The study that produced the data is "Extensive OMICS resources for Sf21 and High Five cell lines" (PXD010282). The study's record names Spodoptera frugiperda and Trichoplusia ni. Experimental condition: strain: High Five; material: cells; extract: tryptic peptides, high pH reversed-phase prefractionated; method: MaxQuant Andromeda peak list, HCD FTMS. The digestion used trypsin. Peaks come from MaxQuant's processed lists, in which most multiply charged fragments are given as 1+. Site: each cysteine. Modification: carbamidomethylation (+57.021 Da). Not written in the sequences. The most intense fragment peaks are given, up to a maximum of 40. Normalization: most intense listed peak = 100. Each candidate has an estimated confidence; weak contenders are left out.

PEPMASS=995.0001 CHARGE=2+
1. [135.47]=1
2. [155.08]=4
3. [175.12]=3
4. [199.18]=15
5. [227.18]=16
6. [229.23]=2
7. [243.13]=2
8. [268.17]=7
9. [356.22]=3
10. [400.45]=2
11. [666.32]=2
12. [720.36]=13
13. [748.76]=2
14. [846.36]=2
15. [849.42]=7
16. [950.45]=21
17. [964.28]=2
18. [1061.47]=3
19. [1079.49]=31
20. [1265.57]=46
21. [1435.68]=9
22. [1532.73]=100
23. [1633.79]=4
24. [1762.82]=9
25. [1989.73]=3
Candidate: IIETPGLWETEGSSSNIR
Confidence: 99%
PTMs: none
Elemental formula: C86H137N23O31
Share of listed intensity explained: 95%
Bond coverage: 10 of 17
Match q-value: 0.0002
From protein: Ras-related protein Rab-18A (LOC113496589, A0A7E5VTR7)
Residues: 170-187
Neutral mass: 1987.986 Da
Order taken from the database: G6-L7, G12-I17
Fragment ions:
1. [135.47]=1 [?]
2. [155.08]=4 [internal PG]
3. [175.12]=3 [y1]
4. [199.18]=15 [a2]
5. [227.18]=16 [b2]
6. [229.23]=2 [?]
7. [243.13]=2 [internal IE]
8. [268.17]=7 [internal PGL]
9. [356.22]=3 [b3]
10. [400.45]=2 [?]
11. [666.32]=2 [?]
12. [720.36]=13 [y7]
13. [748.76]=2 [?]
14. [846.36]=2 [?]
15. [849.42]=7 [y8]
16. [950.45]=21 [y9]
17. [964.28]=2 [?]
18. [1061.47]=3 [y10-H2O]
19. [1079.49]=31 [y10]
20. [1265.57]=46 [y11]
21. [1435.68]=9 [y13]
22. [1532.73]=100 [y14]
23. [1633.79]=4 [y15]
24. [1762.82]=9 [y16]
25. [1989.73]=3 [?]